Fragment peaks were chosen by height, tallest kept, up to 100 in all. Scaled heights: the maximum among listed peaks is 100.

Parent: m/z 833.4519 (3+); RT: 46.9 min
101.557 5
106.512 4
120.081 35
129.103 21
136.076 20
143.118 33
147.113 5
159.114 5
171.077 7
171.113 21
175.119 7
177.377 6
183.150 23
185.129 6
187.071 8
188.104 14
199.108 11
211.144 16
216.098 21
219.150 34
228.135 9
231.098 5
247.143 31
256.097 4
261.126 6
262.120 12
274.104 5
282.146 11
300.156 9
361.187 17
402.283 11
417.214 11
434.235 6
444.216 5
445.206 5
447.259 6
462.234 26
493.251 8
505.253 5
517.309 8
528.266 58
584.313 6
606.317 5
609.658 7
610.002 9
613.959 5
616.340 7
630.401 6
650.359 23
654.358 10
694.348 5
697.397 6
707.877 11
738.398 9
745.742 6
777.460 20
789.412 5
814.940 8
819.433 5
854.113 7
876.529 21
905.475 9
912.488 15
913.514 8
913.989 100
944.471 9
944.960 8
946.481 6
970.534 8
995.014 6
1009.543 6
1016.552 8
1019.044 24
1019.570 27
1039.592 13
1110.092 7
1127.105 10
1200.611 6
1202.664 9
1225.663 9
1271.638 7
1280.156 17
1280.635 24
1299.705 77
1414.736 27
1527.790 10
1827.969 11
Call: VFNTPIPTTLDPYYVFIDKVR [99%]
Modified residues: none
Formula: C120H180N26O32
Precursor mass error: +3.3 ppm
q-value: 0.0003
From protein: Alkyl hydroperoxide reductase/ Thiol specific antioxidant/ Mal allergen (Celly_2819, F0RBI6)
Protein positions: 65-85
Protein's organism: Cellulophaga lytica
Peptide ends: one end was not made by the enzyme
Residues whose order the peaks leave open: V1-F2, P7-T8, T9-L10, K19-V20
Matched peaks: 120.081 = immonium F; 136.076 = immonium Y; 171.113 = internal TP-28; 175.119 = y1; 183.150 = internal PI-28; 188.104 = internal NT-28; 199.108 = internal TP; 211.144 = internal PI; 216.098 = internal NT; 219.150 = a2; 247.143 = b2; 261.126 = internal PY; 262.120 = internal FN; 282.146 = internal PTT-18; 300.156 = internal PTT; 361.187 = b3; 402.283 = y3; 445.206 = b4-17; 462.234 = b4; 517.309 = y4; 528.266 = internal PTTLD; 630.401 = y5; 650.359 = y10^2+; 654.358 = b6-18; 707.877 = y11^2+; 777.460 = y6; 814.940 = y13^2+; 876.529 = y7; 905.475 = y15-17^2+; 913.989 = y15^2+; 970.534 = y16^2+; 1039.592 = y8; 1202.664 = y9; 1299.705 = y10; 1414.736 = y11

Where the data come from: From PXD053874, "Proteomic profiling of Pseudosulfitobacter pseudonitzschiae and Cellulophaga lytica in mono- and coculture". Organisms in this study: Cellulophaga lytica and Pseudosulfitobacter pseudonitzschiae. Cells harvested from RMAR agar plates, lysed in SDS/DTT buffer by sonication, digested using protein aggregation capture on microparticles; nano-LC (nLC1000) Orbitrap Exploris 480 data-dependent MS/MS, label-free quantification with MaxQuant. Experimental condition: material: cells from agar colonies; medium: RMAR agar (1.2% agar). Proteolysis: trypsin. MS/MS on Orbitrap Exploris 480, fragmentation by HCD.